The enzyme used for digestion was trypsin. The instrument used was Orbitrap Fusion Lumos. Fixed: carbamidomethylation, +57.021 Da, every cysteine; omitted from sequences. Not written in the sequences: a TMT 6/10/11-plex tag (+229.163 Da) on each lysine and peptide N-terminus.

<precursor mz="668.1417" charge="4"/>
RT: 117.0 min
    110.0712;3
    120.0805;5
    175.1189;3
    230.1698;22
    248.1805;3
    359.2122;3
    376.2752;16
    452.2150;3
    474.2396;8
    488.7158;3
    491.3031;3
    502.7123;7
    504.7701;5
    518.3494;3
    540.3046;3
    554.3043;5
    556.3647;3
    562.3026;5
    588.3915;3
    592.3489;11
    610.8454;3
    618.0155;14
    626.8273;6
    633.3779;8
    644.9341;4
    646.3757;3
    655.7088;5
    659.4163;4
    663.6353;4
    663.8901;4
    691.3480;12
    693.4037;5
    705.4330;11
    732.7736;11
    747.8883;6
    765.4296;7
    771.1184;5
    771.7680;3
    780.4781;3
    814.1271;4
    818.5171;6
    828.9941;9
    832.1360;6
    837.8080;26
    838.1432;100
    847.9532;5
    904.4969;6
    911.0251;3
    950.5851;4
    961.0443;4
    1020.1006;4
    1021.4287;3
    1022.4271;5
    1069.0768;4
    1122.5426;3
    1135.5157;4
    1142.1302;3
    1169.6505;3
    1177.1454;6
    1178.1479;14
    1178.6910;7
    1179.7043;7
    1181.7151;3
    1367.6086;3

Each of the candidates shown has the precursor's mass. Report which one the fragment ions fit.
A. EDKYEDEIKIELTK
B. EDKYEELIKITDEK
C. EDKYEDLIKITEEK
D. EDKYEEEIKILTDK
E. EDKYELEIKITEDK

The answer is D.

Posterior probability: 99%
Peak identities: whole tag (230.1698) | y1 (376.2752) | b9^3+ (618.0155) | b7^2+ (691.3480) | y3 (592.3489) | y12^3+ (732.7736) | y4 (705.4330) | b2 (474.2396) | b13^3+ (765.4296) | b8^2+ (747.8883) | y5 (818.5171) | b6^2+ (626.8273) | b5^2+ (562.3026) | b10^3+ (655.7088) | y13^3+ (771.1184) | b11^3+ (693.4037) | parent-NH3^4+ (663.8901) | parent-H2O^4+ (663.6353) | y7^2+ (644.9341) | y6^2+ (588.3915) | y2 (491.3031) | b1 (359.2122) | y11-H2O^2+ (911.0251)